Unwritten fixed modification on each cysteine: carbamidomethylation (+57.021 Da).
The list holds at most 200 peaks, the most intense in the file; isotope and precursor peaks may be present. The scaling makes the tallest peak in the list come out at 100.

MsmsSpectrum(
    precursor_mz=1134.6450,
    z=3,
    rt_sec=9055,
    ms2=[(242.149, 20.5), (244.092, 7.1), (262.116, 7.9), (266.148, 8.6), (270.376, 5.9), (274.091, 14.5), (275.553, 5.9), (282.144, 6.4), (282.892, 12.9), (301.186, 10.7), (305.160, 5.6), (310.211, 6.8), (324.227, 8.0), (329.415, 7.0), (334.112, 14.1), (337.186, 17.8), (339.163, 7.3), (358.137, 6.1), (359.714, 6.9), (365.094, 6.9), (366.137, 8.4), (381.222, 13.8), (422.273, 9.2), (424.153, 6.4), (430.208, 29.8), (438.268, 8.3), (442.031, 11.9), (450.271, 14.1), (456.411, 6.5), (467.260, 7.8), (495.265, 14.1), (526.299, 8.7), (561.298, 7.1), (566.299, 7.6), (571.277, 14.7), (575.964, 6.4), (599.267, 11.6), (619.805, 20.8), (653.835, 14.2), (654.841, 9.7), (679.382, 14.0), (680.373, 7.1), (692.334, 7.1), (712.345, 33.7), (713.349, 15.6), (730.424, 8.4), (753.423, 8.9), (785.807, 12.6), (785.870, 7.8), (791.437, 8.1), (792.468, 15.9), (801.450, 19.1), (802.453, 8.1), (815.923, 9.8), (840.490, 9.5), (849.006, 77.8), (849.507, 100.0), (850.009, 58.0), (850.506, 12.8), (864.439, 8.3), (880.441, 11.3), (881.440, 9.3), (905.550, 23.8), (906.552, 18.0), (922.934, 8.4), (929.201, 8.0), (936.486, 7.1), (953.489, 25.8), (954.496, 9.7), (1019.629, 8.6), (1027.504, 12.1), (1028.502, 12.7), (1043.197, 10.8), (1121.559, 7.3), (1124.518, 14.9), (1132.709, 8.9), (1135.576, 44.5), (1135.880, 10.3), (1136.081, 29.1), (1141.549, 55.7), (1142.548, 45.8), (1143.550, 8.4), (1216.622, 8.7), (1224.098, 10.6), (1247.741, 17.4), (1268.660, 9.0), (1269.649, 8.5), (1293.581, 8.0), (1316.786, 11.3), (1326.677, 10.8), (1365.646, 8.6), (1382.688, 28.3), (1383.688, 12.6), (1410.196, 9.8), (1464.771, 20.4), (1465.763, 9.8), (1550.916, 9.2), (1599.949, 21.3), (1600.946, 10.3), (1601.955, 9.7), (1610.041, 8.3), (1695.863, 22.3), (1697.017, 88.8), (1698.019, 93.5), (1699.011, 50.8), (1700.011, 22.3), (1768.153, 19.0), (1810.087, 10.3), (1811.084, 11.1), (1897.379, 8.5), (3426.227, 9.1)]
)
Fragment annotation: 849.507 = y16++ isotope, 1698.019 = y16 isotope, 1697.017 = y16, 849.006 = y16++, 850.009 = y16++ 2nd isotope, 1699.011 = y16 2nd isotope, 430.208 = PAFN internal, 1382.688 = b13, 953.489 = b9, 905.550 = y8, 1700.011 = y16 3rd isotope, 1599.949 = y15, 242.149 = b2, 906.552 = y8 isotope, 337.186 = PPAA internal, 1247.741 = y11, 792.468 = y7, 450.271 = PPAAI internal, 495.265 = y4, 679.382 = y6, 381.222 = y3, 850.506 = y16++ 3rd isotope, 1383.688 = b13 isotope, 599.267 = PPSSTE internal, 1811.084 = y17 isotope, 1600.946 = y15 isotope, 1810.087 = y17, 954.496 = b9 isotope, 1601.955 = y15 2nd isotope, 840.490 = y16-NH3++, 266.148 = PPA internal, 438.268 = NPIL internal, 324.227 = PIL internal, 566.299 = y5, 282.144 = PPS internal
Peptide: LQPPSSTELPAFNPILPPAAITQILLLANPHK (probable, 90%)
Calculated monoisotopic mass: 3400.9122 Da
Intensity explained: 50%
Backbone bonds with an ion: 13 of 31
Source protein: Golgi-associated, gamma adaptin ear containing, ARF binding protein 1 (GGA1, A0A671XJN3)
Precursor neutral mass: 3400.913 Da
Order not shown by the fragments: L1-Q2, P3-L9, P10-N13, P14-I15, P18-I21, T22-I24, P30-K32

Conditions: The sample was taken from Sparus aurata. The protease here was trypsin. What were the spectra measured on? Q Exactive.